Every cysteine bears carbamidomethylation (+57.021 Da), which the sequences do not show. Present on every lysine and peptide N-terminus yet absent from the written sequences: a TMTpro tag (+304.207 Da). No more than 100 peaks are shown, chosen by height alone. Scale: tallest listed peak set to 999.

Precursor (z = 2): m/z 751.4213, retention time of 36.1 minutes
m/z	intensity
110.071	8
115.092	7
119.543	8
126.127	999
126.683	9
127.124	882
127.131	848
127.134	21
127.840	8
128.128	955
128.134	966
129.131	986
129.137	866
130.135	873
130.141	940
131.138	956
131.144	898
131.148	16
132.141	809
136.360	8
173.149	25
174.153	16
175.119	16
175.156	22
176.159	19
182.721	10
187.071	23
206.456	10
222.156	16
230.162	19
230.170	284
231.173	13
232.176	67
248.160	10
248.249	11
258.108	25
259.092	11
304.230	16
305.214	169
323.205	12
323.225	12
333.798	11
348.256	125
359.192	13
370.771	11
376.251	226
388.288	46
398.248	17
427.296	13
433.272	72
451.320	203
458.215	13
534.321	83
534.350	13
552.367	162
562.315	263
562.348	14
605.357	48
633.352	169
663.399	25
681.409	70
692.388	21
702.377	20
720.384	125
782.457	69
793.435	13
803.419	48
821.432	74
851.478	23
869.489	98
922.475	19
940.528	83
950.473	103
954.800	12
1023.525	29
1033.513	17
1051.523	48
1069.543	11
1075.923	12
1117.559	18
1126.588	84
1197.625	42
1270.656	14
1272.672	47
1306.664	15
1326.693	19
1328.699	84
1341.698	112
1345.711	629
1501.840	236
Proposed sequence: AGEASTETK - 99%
Mods: only the fixed ones; Formula: C51[13C]14H110N12[15N]4O23; Calculated mass: 1500.8281 Da; Error: -0.0 ppm; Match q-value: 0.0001; Taxon: Mus musculus
Ions assigned:
- tag reporter, 126.127
- tag reporter, 127.124
- tag reporter, 127.131
- tag reporter, 127.134
- tag reporter, 128.128
- tag reporter, 128.134
- tag reporter, 129.131
- tag reporter, 129.137
- tag reporter, 130.135
- tag reporter, 130.141
- tag reporter, 131.138
- tag reporter, 131.144
- tag reporter, 131.148
- tag reporter, 132.141
- internal GE, 187.071
- internal GEA, 258.108
- intact tag, 305.214
- a1+, 348.256
- b1+, 376.251
- b2+, 433.272
- y1+, 451.320
- a3+, 534.321
- y2+, 552.367
- b3+, 562.315
- a4+, 605.357
- b4+, 633.352
- y3-H2O+, 663.399
- y3+, 681.409
- a5+, 692.388
- b5-H2O+, 702.377
- b5+, 720.384
- y4+, 782.457
- a6+, 793.435
- b6-H2O+, 803.419
- b6+, 821.432
- y5-H2O+, 851.478
- y5+, 869.489
- a7+, 922.475
- y6+, 940.528
- b7+, 950.473
- a8+, 1023.525
- b8-H2O+, 1033.513
- b8+, 1051.523
- y8+, 1126.588
- prec+, 1501.840

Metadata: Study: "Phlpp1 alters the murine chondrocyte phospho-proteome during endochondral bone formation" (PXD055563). The sample was taken from Mus musculus. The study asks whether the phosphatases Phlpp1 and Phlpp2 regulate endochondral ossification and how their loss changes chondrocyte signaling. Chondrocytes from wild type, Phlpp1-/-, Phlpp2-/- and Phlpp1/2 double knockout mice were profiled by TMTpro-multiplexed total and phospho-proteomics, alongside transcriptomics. Experimental condition: material: chondrocytes; extract: total protein (unenriched); fraction: 07. Proteins were proteolysed with trypsin. Mass spectrometer used: Orbitrap Fusion Lumos.